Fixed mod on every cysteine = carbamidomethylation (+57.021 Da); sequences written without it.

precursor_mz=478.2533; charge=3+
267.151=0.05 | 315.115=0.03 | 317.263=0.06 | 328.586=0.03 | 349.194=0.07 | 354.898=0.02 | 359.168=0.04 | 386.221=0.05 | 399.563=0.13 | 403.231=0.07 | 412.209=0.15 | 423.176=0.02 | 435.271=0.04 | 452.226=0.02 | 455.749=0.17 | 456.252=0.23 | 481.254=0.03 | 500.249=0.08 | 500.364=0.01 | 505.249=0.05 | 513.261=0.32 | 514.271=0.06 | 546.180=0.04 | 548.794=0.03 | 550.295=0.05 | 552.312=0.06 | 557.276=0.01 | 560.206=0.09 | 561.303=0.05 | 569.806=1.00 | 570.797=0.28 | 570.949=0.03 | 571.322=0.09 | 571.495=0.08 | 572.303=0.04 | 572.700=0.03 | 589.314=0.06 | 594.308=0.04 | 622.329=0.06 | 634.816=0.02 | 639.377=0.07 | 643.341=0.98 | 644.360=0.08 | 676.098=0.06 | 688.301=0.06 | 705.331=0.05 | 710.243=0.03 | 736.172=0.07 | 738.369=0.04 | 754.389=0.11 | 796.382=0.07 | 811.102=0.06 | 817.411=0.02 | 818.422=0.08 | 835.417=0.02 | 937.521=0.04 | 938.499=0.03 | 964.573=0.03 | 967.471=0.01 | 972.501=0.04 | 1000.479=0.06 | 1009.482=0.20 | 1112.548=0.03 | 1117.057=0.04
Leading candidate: FFLDRDGFLFR (85%) or FFIDRDGFLFR (10%)
PTMs: none
Chemical formula: C70H97N17O16
Calculated monoisotopic mass: 1431.7299 Da
Precursor mass error: +5.7 ppm
Intensity explained: 47%
Bond coverage: 6 of 10
Precursor neutral mass: 1431.738 Da
Stretches of unproven order: D6-F8, L9-R11
Ion assignments, taking the likeliest candidate: y3 at 435.27; y6 at 754.39; y7 2+ at 455.75; y8 2+ at 513.26; y9 2+ at 569.81; y10 2+ at 643.34; y5-NH3 at 622.33; b4-H2O at 505.25; a2 at 267.15; int(LDRD) at 500.25

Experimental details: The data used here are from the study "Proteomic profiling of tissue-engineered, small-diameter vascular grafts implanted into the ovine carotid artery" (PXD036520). Species sampled: Ovis aries. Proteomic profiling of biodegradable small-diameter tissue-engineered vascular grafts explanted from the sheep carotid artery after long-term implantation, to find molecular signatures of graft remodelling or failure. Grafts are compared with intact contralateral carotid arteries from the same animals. The protease here was trypsin. Data were collected on timsTOF Pro.